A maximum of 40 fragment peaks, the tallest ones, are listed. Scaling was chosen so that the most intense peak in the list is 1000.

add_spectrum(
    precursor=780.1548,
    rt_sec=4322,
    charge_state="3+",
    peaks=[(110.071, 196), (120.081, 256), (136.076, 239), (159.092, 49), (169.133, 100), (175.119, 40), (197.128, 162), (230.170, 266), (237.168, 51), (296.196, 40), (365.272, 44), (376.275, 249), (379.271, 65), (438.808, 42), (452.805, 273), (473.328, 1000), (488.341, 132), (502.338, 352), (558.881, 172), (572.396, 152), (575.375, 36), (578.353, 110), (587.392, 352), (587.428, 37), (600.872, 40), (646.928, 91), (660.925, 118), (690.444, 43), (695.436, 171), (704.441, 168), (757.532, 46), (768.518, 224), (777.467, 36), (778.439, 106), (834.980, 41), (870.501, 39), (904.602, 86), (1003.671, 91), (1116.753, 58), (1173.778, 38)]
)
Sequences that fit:
* [+229.1629]-K[+229.1629]GIFVIGFSYPVVPK[+229.1629]	confident, 99%
PTMs: a TMT 6/10/11-plex tag on the N-terminus, a TMT 6/10/11-plex tag on K1 and a TMT 6/10/11-plex tag on K15 | Chemical formula: C107[13C]12H187N20[15N]3O24 | Calculated mass: 2337.4433 Da | Share of listed intensity explained: 83% | Backbone bonds with an ion: 12 of 14 | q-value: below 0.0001 | Organism: Mus musculus | Precursor neutral mass: 2337.443 Da | Order not shown by the fragments: G2-I3, P11-V12
Assigned peaks: 120.081 F immonium; 136.076 Y immonium; 169.133 int. PV-CO; 197.128 int. PV; 230.170 tag ion; 237.168 y2++; 296.196 int. PVV; 376.275 y1; 379.271 b3++; 452.805 b4++; 473.328 y2; 502.338 b5++; 558.881 b6++; 572.396 y3; 587.392 b7++; 587.428 b1; 660.925 b8++; 695.436 b9-H2O++; 704.441 b9++; 757.532 b3; 768.518 y5; 777.467 b10-NH3++; 904.602 b4; 1003.671 b5; 1116.753 b6; 1173.778 b7

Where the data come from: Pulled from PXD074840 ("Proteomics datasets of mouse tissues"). Organism of origin: Mus musculus. Recorded for this sample: strain: C57BL/6N; sex: male and female mixed in TMT set. Protease: trypsin. Which instrument and fragmentation? Orbitrap Exploris 240 and HCD.